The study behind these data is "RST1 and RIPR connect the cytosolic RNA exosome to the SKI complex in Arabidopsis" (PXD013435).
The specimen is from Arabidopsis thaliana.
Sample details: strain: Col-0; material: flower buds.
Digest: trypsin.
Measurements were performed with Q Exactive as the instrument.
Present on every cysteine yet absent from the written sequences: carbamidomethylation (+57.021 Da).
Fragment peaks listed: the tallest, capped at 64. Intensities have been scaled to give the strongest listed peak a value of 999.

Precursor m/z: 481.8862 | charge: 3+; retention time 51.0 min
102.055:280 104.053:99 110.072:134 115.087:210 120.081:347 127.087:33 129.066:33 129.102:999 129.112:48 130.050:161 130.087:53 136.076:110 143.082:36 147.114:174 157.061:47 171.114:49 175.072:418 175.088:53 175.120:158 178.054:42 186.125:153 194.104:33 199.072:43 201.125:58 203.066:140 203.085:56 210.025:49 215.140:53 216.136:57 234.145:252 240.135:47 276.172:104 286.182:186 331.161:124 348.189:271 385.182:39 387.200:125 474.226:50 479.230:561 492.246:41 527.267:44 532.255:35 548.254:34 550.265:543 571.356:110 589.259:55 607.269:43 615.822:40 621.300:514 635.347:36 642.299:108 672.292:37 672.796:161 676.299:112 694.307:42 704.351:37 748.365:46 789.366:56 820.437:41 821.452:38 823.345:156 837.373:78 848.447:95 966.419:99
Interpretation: DSFKESEAAMNSK, probability 0.99
PTMs: none
Formula: C59H94N16O24S
Theoretical neutral mass: 1442.6348 Da
Precursor mass error: +1.4 ppm
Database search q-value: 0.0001
Order not shown by the fragments: D1-S2, F3-K4
Explained peaks:
102.055 immonium E
104.053 immonium M
115.087 internal AA-CO
120.081 immonium F
129.102 y1-H2O
130.087 y1-NH3
143.082 internal AA
147.114 y1
175.072 a2
203.066 b2
203.085 internal AM
216.136 y2-H2O
234.145 y2
276.172 internal FK
331.161 y3-NH3
348.189 y3
479.230 y4
492.246 internal SFKE
532.255 y5-H2O
550.265 y5
589.259 b5-H2O
607.269 b5
621.300 y6
676.299 b6-H2O
694.307 b6
823.345 b7
837.373 y8
966.419 y9